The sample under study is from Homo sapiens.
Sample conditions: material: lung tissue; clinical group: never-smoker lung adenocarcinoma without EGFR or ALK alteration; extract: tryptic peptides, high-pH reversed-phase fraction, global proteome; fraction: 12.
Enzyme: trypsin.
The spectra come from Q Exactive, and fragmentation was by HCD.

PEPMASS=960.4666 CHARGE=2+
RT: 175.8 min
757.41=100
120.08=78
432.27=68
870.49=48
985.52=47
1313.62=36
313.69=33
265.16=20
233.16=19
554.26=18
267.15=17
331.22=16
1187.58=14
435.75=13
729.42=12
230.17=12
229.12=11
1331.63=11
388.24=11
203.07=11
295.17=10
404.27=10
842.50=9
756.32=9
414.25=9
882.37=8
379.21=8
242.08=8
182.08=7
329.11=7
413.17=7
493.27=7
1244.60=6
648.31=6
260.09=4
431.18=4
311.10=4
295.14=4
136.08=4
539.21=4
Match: [TMT6plex]-TTPPMLDSDGSFFLY (prob. 99%)
Modified residues: a TMT 6/10/11-plex tag on the N-terminus; Precursor mass error: -2.0 ppm; Matched intensity: 79%; Neutral mass: 1918.919 Da; Termini: one end was not made by the enzyme
Ions assigned:
757.41=100 "b5"
120.08=78 "Imm-F"
432.27=68 "b2"
870.49=48 "b6"
985.52=47 "b7"
1313.62=36 "b11-H2O"
313.69=33 "unassigned"
265.16=20 "unassigned"
233.16=19 "unassigned"
554.26=18 "internal PPMLD"
267.15=17 "internal FF-CO"
331.22=16 "b1"
1187.58=14 "b9"
435.75=13 "unassigned"
729.42=12 "a5"
230.17=12 "tag ion"
229.12=11 "internal LD"
1331.63=11 "b11"
388.24=11 "unassigned"
203.07=11 "internal DS"
295.17=10 "y2"
404.27=10 "a2"
842.50=9 "a6"
756.32=9 "unassigned"
414.25=9 "b2-H2O"
882.37=8 "unassigned"
379.21=8 "unassigned"
242.08=8 "internal SDG-H2O"
182.08=7 "y1"
329.11=7 "unassigned"
413.17=7 "unassigned"
493.27=7 "unassigned"
1244.60=6 "b10"
648.31=6 "unassigned"
260.09=4 "internal SDG"
431.18=4 "internal LDSD"
311.10=4 "unassigned"
295.14=4 "internal FF"
136.08=4 "Imm-Y"
539.21=4 "unassigned"